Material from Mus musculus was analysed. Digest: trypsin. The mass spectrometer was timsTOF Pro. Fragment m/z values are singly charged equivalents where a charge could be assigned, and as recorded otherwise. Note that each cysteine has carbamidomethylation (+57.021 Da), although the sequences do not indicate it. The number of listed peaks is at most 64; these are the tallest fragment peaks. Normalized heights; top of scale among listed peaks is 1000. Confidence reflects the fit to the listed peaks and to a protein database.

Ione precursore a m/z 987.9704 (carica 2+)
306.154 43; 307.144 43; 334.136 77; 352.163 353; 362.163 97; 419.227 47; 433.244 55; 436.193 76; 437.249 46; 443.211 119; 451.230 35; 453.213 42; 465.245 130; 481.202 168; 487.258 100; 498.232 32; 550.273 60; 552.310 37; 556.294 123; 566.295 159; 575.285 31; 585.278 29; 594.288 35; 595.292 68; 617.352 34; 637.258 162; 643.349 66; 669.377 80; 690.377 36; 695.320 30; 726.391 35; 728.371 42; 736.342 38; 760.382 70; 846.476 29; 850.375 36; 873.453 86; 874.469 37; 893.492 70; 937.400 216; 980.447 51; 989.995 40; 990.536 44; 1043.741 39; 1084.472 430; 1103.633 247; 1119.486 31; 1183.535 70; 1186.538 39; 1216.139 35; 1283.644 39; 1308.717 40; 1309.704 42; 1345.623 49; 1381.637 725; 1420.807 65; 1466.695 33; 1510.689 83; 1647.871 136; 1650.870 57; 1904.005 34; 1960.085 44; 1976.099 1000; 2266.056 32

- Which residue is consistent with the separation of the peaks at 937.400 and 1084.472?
  The gap comes to 147.072. The residue that fits is phenylalanine (F), residue mass 147.068.

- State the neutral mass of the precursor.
  With 1.00728 as the proton mass, (m/z − 1.00728) × 2 = 1973.926 Da.

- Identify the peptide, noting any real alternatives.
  {"GFFIEPTVFSNVTDDMR": 0.99}

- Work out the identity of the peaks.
  306.154: y2, 352.163: b3, 465.245: b4, 566.295: a5, 594.288: b5, 637.258: y5, 850.375: y7, 873.453: b8-H2O, 937.400: y8, 1084.472: y9, 1183.535: y10, 1381.637: y12, 1510.689: y13

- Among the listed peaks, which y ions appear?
  y2, y5, y7, y8, y9, y10, y12 and y13.

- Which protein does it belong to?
  Retinal dehydrogenase 2 (Aldh1a2, Q62148), residues 396 to 412.

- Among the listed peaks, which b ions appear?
  b3, b4 and b5.

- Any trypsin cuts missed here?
  None were missed.